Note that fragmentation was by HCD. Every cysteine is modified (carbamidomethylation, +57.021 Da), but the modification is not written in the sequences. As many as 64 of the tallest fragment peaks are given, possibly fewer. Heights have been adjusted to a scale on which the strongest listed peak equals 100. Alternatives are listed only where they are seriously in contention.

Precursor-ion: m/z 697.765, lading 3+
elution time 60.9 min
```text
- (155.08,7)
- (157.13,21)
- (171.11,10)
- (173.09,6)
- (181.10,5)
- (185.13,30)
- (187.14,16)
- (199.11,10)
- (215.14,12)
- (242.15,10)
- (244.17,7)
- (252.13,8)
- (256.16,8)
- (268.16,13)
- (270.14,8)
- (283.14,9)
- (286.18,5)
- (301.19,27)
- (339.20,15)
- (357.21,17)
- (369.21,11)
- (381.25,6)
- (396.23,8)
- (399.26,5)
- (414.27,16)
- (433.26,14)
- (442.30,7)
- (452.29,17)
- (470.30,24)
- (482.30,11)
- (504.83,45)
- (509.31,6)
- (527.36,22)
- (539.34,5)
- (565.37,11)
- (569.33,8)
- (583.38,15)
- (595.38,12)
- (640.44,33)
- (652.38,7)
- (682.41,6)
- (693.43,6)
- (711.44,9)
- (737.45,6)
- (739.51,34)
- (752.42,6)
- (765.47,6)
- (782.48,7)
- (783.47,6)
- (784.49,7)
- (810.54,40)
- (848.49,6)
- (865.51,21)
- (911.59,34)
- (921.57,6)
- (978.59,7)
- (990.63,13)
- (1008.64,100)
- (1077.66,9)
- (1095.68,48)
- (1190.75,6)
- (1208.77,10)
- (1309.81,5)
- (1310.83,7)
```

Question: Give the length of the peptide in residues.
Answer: Residue count: 21.

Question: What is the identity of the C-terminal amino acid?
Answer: Lysine (K)

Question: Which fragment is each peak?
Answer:
- 244.17: y2 +PK
- 301.19: y3 +G
- 414.27: y4 +L
- 527.36: y5 +I
- 640.44: y6 +L
- 739.51: y7 +V
- 810.54: y8 +A
- 911.59: y9 +T
- 1008.64: y10 +P
- 504.83: y10 2+
- 1095.68: y11 +S
- 1208.77: y12 +L
- 1309.81: y13 +T
- 185.13: b2 +LA
- 256.16: b3 +A
- 357.21: b4 +T
- 470.30: b5 +L
- 583.38: b6 +I
- 711.44: b7 +Q
- 782.48: b8 +A
- 990.63: y10-H2O
- 1077.66: y11-H2O
- 539.34: y11-H2O 2+
- 1190.75: y12-H2O
- 682.41: y14-NH3 2+
- 339.20: b4-H2O
- 452.29: b5-H2O
- 565.37: b6-H2O
- 693.43: b7-H2O
- 865.51: b9-H2O
- 978.59: b10-H2O
- 157.13: a2
- 442.30: a5
- 155.08: int. GP
- 171.11: int. AV
- 173.09: int. AT
- 181.10: int. PT-H2O
- 187.14: int. TL-CO
- 199.11: int. PT
- 215.14: int. TL
- 242.15: int. IQ
- 252.13: int. PTA-H2O
- 268.16: int. LGP
- 270.14: int. PTA
- 286.18: int. ATL
- 369.21: int. PTAV
- 381.25: int. ILGP
- 399.26: int. ATLI
- 482.30: int. PTAVL
- 595.38: int. PTAVLI

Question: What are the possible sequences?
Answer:
#1 LAATLIQATLSPTAVLILGPK (0.99)

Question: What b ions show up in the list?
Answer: b2, b3, b4, b5, b6, b7 and b8.

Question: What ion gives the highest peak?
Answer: m/z 1008.64 is identified as y10, representing the last 10 residues (PTAVLILGPK), charge 1+.

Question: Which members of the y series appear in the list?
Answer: y2, y3, y4, y5, y6, y7, y8, y9, y10, y11, y12 and y13.